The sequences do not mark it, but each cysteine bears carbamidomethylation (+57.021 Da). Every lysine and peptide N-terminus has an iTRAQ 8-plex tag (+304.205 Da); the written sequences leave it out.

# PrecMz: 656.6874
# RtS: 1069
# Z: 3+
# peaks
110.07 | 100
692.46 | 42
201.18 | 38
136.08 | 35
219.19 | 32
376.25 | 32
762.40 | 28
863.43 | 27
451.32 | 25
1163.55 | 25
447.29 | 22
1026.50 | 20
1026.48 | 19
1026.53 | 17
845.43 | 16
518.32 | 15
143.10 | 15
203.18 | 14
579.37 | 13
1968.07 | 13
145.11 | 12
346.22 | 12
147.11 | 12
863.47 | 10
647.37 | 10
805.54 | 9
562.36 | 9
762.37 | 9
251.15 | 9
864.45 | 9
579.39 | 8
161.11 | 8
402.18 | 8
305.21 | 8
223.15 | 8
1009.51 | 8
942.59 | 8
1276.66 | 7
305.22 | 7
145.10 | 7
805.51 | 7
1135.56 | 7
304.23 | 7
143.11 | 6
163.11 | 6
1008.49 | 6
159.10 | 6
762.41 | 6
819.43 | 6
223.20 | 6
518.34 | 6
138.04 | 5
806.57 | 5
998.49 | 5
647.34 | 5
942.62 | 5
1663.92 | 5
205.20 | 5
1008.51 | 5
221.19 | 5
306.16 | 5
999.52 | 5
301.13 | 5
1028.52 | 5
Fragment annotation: 451.32: y1, 579.37: y2, 692.46: y3, 805.54: y4, 942.62: y5, 376.25: b1, 447.29: b2, 518.32: b3, 647.37: b4, 762.40: b5, 863.43: b6, 1026.50: b7, 1163.55: b8, 1276.66: b9, 562.36: y2-NH3, 845.43: b6-H2O, 1008.49: b7-H2O, 998.49: a7, 1135.56: a8, 1968.07: parent, 223.15: HI-CO internal, 251.15: HI internal, 301.13: YH internal, 402.18: TYH internal, 110.07: imm. H, 136.08: imm. Y, 305.21: whole tag
First choice: AAAEDTYHILQK
Estimated probability: 99%
Modifications: only the fixed ones
Elemental formula: C74[13C]14H142N22[15N]2O26
Cleavages seen: 11 of 11
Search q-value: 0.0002
Residues the ladder does not order: none

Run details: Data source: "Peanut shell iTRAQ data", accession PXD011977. Taxonomy: Arachis hypogaea. Recorded for this sample: run type: fraction series; material: shell; extract: high-pH reversed-phase peptide fraction; itraq channels: mixed treatment conditions. Peptides were produced with trypsin as the protease. Measurements were performed with TripleTOF 5600 as the instrument.